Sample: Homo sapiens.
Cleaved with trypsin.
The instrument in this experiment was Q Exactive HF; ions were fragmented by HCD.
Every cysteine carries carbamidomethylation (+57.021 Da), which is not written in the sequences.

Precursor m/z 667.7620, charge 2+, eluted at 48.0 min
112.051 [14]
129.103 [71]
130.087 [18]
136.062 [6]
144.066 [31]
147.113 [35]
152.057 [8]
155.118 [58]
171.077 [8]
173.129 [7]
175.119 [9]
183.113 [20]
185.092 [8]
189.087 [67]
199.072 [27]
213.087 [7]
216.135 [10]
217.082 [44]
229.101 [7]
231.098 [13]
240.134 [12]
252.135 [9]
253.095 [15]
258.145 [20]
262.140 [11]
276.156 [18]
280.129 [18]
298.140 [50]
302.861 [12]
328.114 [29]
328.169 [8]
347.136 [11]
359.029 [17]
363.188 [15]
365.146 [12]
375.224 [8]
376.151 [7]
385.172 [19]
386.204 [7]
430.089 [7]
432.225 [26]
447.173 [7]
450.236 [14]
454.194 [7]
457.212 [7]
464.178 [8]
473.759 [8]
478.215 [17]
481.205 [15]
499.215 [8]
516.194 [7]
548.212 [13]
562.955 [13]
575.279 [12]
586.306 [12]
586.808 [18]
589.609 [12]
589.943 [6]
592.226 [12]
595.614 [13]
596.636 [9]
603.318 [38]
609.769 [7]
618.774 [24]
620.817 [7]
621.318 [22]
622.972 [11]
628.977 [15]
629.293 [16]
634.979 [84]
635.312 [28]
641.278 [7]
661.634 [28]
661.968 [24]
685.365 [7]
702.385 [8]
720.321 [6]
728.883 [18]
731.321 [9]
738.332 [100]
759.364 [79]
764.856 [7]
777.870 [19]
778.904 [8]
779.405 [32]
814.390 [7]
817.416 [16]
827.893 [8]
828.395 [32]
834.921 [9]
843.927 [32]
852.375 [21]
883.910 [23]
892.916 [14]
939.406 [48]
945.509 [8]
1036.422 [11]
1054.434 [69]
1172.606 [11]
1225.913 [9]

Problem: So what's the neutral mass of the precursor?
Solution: (m/z − 1.00728) × 2 = 1333.509 Da.

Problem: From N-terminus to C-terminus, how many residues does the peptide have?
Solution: It has 11 residues.

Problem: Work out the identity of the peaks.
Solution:
y1 +K 147.113
y2 +D 262.140
y3 +T 363.188
y4 +D 478.215
y5 +Y 641.278
y6 +P 738.332
y7 +N 852.375
y8 +S 939.406
y9 +D 1054.434
y1-H2O 129.103
y1-NH3 130.087
y6-H2O 720.321
y9-H2O 1036.422
b2-H3PO4 183.113
b3-H3PO4 298.140
b4-H3PO4 385.172
b5-H3PO4 499.215
a2 253.095
precursor-H3PO4++ 618.774
int. PYD 376.151
int. PYDTD 592.226

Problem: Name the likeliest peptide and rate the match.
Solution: S(+79.97)IDSNPYDTDK
Est. probability: 0.99

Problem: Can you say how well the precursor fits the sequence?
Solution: theoretical_mz=667.7610; error=+1.5 ppm.

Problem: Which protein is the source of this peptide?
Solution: Vesicle-fusing ATPase (NSF, P46459), residues 106 to 116.

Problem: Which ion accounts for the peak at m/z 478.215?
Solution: The ion observed at m/z 478.215 is y4. It represents the last 4 residues (DTDK), charge 1+.

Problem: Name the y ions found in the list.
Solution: y1, y2, y3, y4, y5, y6, y7, y8 and y9.